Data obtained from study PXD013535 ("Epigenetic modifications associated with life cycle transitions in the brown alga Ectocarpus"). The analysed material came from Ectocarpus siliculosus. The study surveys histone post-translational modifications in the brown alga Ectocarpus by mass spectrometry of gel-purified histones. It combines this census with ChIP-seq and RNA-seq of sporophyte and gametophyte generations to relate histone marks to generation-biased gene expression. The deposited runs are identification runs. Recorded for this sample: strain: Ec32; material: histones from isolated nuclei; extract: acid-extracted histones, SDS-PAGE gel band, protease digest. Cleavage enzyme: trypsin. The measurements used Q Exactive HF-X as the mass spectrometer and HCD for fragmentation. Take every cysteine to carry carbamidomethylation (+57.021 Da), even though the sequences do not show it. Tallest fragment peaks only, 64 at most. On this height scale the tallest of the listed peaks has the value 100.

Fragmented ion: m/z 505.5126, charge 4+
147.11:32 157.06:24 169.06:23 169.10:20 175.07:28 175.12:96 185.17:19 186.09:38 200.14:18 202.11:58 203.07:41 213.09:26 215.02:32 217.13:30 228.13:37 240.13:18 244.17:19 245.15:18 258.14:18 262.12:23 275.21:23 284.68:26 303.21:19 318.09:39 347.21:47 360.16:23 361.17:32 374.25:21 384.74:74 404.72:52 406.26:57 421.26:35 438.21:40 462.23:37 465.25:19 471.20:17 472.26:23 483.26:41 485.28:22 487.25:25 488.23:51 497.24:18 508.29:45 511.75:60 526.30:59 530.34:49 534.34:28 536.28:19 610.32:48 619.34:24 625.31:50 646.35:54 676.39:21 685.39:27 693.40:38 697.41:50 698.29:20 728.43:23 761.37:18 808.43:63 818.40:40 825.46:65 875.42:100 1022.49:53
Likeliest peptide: AKAPASPFGGLFGGN(+0.98)GGGAEKK (confidence 0.90)
Modifications: deamidation on N15; Calculated mass: 2018.0221 Da; Intensity explained: 34%; Bonds covered: 10 of 21; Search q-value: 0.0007; Source protein: Uncharacterized protein (Esi_0283_0013, D8LK88); Measured neutral mass: 2018.021 Da; Order not fixed by the main ion series: A1-K2, A3-S6, P7-F8, G9-L11, G16-E20
Fragment annotation:
* 147.11 = y1
* 275.21 = y2
* 646.35 = y7
* 761.37 = y8
* 818.40 = y9
* 875.42 = y10
* 438.21 = y10++
* 1022.49 = y11
* 511.75 = y11++
* 625.31 = y14++
* 200.14 = b2
* 526.30 = b6
* 258.14 = y5-NH3++
* 421.26 = b5-H2O
* 508.29 = b6-H2O
* 186.09 = internal-GGA
* 228.13 = internal-GGL
* 240.13 = internal-APA
* 262.12 = internal-FGG
* 472.26 = internal-PFGGL